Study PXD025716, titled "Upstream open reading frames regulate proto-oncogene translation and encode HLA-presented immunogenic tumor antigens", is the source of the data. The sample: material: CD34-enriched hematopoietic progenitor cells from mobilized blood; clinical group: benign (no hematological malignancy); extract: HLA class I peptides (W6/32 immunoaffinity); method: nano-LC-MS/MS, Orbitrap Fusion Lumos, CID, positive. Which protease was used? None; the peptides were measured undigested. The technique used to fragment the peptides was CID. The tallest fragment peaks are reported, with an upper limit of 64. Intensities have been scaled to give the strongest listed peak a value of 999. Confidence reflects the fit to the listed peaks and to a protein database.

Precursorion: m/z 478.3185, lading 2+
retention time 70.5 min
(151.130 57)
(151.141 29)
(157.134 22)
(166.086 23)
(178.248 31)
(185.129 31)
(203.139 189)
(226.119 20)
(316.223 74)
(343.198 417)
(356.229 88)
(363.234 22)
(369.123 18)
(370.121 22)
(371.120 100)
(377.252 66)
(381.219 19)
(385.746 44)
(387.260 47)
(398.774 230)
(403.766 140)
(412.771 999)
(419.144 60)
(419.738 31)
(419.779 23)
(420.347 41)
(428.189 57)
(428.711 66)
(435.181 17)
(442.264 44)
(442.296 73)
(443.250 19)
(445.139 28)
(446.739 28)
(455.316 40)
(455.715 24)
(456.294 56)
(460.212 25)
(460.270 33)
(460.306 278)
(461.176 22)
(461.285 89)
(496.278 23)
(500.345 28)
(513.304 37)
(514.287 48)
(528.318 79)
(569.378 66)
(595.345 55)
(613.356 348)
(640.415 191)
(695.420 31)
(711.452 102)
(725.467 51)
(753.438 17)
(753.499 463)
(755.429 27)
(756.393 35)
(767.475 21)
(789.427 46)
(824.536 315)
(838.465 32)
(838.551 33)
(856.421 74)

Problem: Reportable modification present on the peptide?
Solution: The answer is no.

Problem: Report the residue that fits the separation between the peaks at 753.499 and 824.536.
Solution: For a gap of 71.037, the match is alanine (A), with residue mass 71.037.

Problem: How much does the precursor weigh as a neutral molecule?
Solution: M = (m/z − 1.00728) × 2 = 954.622 Da.

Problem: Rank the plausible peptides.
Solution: SRLVLALAL [98%]

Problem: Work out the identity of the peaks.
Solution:
185.129,y2-H2O
203.139,y2
316.223,y3
377.252,b7²⁺
387.260,y4
403.766,b8-H2O²⁺
412.771,b8²⁺
456.294,b4
500.345,y5
569.378,b5
640.415,b6
753.499,b7
824.536,b8
Another precursor seems to contribute: SILEAVPQV [z=2] - y3 343.198, y4 442.264, b4 443.250, y5 513.304, b5 514.287, b6 613.356, y7 755.429, b8 838.465